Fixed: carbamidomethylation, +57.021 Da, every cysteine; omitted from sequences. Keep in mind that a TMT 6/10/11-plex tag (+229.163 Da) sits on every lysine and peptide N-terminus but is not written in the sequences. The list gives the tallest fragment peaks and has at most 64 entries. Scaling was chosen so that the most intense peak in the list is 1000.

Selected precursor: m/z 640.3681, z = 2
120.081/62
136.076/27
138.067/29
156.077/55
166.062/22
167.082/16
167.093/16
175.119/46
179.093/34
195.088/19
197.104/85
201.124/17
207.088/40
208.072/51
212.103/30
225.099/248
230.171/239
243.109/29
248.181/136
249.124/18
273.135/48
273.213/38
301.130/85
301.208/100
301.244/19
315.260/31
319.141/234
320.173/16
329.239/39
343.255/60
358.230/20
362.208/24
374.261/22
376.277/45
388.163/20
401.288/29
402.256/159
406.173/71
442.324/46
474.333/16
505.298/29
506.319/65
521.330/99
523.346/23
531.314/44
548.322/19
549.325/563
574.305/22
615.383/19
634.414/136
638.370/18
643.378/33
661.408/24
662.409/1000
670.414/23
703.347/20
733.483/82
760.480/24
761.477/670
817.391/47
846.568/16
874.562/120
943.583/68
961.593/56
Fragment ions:
120.081: imm F
136.076: imm Y
197.104: internal-SH-CO
201.124: internal-IS
207.088: internal-SH-H2O
225.099: internal-SH
230.171: intact tag
249.124: internal-TF
273.213: a1
301.130: y2-H2O
301.208: b1
319.141: y2
362.208: internal-TFL
374.261: a2
388.163: y3-H2O
402.256: b2
406.173: y3
521.330: a3
531.314: b3-H2O
549.325: b3
634.414: a4
662.409: b4
733.483: a5
761.477: b5
846.568: a6
874.562: b6
943.583: b7-H2O
961.593: b7
ID: ATFLVISHY
Confidence: near certain, 99%
Alternatives: none in contention
Formula: C59[13C]4H95N12[15N]O15
Calculated monoisotopic mass: 1278.7175 Da
Error: +3.2 ppm
Intensity explained: 78%
Neutral mass: 1278.722 Da
Order not shown by the fragments: H8-Y9

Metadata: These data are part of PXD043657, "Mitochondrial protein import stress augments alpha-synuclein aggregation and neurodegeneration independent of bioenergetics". The sample under study is from Mus musculus. Experimental condition: material: spinal cord, Triton X-100 insoluble fraction; extract: 0.5% Triton X-100 insoluble fraction. Protein cleavage by trypsin. MS used: Orbitrap Fusion Lumos.